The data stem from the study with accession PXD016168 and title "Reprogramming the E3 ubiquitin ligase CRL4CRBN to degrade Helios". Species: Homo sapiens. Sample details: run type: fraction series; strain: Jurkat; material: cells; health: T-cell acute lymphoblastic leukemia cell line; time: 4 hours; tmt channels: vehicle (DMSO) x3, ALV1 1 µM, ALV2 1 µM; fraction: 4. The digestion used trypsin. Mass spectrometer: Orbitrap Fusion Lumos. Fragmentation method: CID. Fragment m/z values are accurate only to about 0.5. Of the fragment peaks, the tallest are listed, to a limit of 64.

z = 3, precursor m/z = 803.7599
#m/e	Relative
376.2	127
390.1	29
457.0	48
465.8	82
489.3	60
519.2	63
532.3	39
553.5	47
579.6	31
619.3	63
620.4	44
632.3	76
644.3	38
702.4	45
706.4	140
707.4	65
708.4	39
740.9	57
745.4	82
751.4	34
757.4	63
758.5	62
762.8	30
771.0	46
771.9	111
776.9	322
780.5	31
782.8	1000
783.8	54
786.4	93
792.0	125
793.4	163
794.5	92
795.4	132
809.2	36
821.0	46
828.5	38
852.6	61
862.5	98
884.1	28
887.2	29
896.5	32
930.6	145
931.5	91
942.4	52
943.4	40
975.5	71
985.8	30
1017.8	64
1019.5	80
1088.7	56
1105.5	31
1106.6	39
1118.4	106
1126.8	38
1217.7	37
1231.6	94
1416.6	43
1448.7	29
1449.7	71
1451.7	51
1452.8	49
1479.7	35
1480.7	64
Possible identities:
* (tmt)-WEVIANYM(ox)NIHSSSGVK(tmt) (confident, 99%)
Mods: a TMT 6/10/11-plex tag on the N-terminus, oxidation on M8 and a TMT 6/10/11-plex tag on K17; Formula: C102[13C]8H171N25[15N]2O31S; Error: +0.6 ppm; Share of listed intensity explained: 45%; Bond coverage: 12 of 16; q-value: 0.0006; Precursor neutral mass: 2408.258 Da
Peak identities:
| m/z | ion |
|---|---|
| 376.2 | y1 |
| 465.8 | y7²⁺ |
| 532.3 | y3 |
| 579.6 | y9²⁺ |
| 619.3 | y4 |
| 644.3 | b3 |
| 706.4 | y5 |
| 707.4 | y5 iso1 |
| 757.4 | b4 |
| 782.8 | y12-H2O²⁺ or y12-NH3²⁺ |
| 793.4 | y6 |
| 794.5 | y6 iso1 |
| 828.5 | b5 |
| 852.6 | b12²⁺ |
| 930.6 | y7 or b14-H2O²⁺ |
| 942.4 | b6 |
| 943.4 | b6 iso1 |
| 1105.5 | b7 |
| 1449.7 | y11-H2O |
| 1479.7 | b10 |